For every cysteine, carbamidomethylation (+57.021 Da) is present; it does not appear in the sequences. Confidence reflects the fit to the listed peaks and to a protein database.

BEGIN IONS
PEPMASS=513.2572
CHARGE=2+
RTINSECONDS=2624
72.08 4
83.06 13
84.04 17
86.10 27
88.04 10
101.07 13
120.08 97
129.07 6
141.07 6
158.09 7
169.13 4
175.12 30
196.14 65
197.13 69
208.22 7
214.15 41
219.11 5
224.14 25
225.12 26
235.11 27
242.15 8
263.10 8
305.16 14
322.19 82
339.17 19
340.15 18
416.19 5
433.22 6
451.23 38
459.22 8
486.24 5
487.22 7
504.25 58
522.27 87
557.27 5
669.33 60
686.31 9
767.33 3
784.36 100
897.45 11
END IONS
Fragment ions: {"y1": 175.12, "y2": 322.19, "y3": 451.23, "y4": 522.27, "y5": 669.33, "y6": 784.36, "y7": 897.45, "b2": 242.15, "y1-NH3": 158.09, "y2-NH3": 305.16, "y3-H2O": 433.22, "y6-NH3": 767.33, "b2-H2O": 224.14, "b2-NH3": 225.12, "b3-H2O": 339.17, "b3-NH3": 340.15, "b4-H2O": 486.24, "b4-NH3": 487.22, "b5-H2O": 557.27, "b6-H2O": 686.31, "a1": 101.07, "a2": 214.15, "internal-FA": 219.11, "internal-DF-CO": 235.11, "internal-DF": 263.10, "imm(E-H2O)": 84.04, "imm(L/I)": 86.10, "imm(D)": 88.04, "imm(F)": 120.08}
Assignment: QLDFAEFR - high
Formula: C47H68N12O14
Cleavages seen: 7 of 7
From protein: Serine hydroxymethyltransferase (glyA, A0A9R0U773)
Position in protein: 181-188
Organism: Amycolatopsis mediterranei
Order not fixed by the main ion series: none

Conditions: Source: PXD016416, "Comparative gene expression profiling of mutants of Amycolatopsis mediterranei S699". The sample material stems from Amycolatopsis mediterranei S699. Proteins were proteolysed with trypsin. The data come from Q Exactive.